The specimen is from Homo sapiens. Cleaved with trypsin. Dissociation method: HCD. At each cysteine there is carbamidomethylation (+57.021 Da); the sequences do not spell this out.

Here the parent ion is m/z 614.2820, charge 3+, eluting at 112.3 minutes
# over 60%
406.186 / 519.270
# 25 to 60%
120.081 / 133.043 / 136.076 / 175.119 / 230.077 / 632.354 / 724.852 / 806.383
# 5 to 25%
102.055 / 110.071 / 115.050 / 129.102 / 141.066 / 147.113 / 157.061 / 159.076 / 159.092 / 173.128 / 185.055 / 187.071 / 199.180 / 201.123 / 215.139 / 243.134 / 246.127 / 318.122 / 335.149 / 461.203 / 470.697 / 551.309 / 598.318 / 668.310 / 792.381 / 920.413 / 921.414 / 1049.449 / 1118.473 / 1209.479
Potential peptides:
* NN[Deamidated]YLREEECILACR - 0.50
* N[Deamidated]NYLREEECILACR - 0.50
Taxon: Homo sapiens
Annotated peaks, assuming the first:
ion	m/z
Imm-E	102.055
Imm-C(cam)	133.043
Imm-Y	136.076
y1	175.119
b2	230.077
y2-17	318.122
y2	335.149
y3	406.186
y4	519.270
y5	632.354
y10(2+)	668.310
y11(2+)	724.852
y6	792.381
y12(2+)	806.383
b7	920.413
b7 iso1	921.414
b8	1049.449
b9	1209.479